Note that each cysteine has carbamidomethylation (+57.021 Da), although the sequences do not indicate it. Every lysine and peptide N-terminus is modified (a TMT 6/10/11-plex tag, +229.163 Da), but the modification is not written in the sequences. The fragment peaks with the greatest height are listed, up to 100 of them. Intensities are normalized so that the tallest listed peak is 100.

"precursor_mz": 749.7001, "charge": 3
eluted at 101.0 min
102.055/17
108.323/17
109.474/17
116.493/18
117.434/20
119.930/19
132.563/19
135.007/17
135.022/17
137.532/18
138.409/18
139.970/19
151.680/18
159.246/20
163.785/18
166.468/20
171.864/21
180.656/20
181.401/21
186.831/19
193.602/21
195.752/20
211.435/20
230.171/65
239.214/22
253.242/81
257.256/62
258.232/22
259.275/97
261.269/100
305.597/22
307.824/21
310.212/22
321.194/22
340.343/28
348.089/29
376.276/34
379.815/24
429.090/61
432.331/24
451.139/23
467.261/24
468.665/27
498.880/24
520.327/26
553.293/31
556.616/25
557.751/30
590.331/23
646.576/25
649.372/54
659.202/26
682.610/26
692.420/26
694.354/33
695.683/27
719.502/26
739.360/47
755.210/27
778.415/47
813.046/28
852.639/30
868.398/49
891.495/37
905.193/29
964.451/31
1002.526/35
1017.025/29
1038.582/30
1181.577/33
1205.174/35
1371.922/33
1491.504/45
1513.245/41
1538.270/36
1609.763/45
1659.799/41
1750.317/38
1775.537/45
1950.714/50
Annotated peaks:
376.276: y1 +K
520.327: y3 +SG
649.372: y4 +E
778.415: y5 +E
891.495: y6 +L
553.293: b3 +GEH
739.360: b5 +GE
868.398: b6 +E
1002.526: y7-H2O
102.055: E immonium
230.171: whole tag
Assignment: GEHGEEMEVELEESGK
Assignment confidence: high, 90%
Next best: none
Calculated monoisotopic mass: 2246.0778 Da
Precursor error: +0.3 ppm
Matched intensity: 18%
Cleavages seen: 8 of 15
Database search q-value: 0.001
Residues whose order the peaks leave open: G1-H3, G4-E5, M7-E10, S14-G15

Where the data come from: Organism: Mytilus galloprovincialis. The sample: run type: fraction series; material: gills; mixed conditions: control, solvent control (acetone) and TDCPP 10 µg/L at 7 and 28 days; extract: high pH reversed-phase peptide fraction; fraction: fraction 1. Digest: trypsin. Recorded on LTQ Orbitrap Elite.